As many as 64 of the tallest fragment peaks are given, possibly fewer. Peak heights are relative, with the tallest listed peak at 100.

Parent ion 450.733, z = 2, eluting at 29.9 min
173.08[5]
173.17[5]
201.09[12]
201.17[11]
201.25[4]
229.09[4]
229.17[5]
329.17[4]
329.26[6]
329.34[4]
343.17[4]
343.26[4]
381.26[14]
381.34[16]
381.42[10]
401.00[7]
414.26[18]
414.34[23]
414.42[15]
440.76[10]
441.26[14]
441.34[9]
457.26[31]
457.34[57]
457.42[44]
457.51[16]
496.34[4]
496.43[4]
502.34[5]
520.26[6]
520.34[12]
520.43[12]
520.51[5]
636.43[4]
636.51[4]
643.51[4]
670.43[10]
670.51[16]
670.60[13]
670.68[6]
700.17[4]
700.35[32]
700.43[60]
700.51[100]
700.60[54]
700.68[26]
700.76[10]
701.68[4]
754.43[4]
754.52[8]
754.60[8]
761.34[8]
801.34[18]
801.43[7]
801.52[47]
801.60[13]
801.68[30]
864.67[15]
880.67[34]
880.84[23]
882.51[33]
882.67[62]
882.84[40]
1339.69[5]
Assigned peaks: [(381.34, "y3"), (496.34, "y4"), (643.51, "y5"), (700.51, "y6"), (801.52, "y7"), (201.09, "b2"), (520.43, "b5"), (754.52, "b7"), (502.34, "b5-H2O"), (173.17, "a2")]
Interpretation: VTGFDPHK (90%)
Theoretical neutral mass: 899.4501 Da
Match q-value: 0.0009
Neutral mass: 899.451 Da
Order taken from the database: P6-H7

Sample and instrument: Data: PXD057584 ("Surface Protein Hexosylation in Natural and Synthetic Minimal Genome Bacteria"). Species listed for the study: Mycoplasmoides genitalium G37 and Mycoplasma mycoides subsp. capri str. GM12. Sample conditions: strain: JCVI-Syn3A; material: membrane-enriched cell fraction; genotype: synthetic minimal genome; medium: SP4 medium with 3 mg/mL maltose; time: stationary phase; extract: trypsin/Lys-C digest, C18 cleanup. enzyme=trypsin. Measurements were performed with LTQ Orbitrap Velos Pro as the instrument. The fragment scans are low resolution (about ±0.5 m/z).